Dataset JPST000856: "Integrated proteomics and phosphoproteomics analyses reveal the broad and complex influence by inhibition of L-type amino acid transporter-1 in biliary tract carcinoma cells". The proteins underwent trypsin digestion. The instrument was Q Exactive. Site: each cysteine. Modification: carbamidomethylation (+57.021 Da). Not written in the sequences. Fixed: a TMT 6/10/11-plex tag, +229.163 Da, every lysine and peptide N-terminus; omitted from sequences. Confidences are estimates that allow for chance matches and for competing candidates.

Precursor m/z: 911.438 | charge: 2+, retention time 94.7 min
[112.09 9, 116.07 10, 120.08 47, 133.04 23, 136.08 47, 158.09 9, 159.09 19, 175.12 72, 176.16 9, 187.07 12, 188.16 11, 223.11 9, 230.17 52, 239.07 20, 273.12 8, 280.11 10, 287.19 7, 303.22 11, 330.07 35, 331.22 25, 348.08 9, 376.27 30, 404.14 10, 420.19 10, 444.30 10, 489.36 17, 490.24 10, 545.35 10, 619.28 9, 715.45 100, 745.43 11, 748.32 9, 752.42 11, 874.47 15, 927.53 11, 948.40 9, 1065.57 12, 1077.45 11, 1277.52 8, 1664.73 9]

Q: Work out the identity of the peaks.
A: y1+ = 175.12, y3+ = 490.24, y4+ = 619.28, y5+ = 748.32, y7+ = 948.40, y8+ = 1077.45, y10+ = 1277.52, b1+ = 331.22, b2+ = 444.30, b3+ = 545.35, b5+ = 745.43, b6+ = 874.47, y1-NH3+ = 158.09, a1+ = 303.22, immonium R-NH3 = 112.09, immonium W = 159.09, tag ion = 230.17

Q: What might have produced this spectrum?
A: TLTAEEAEEEWER
Assignment confidence: 0.99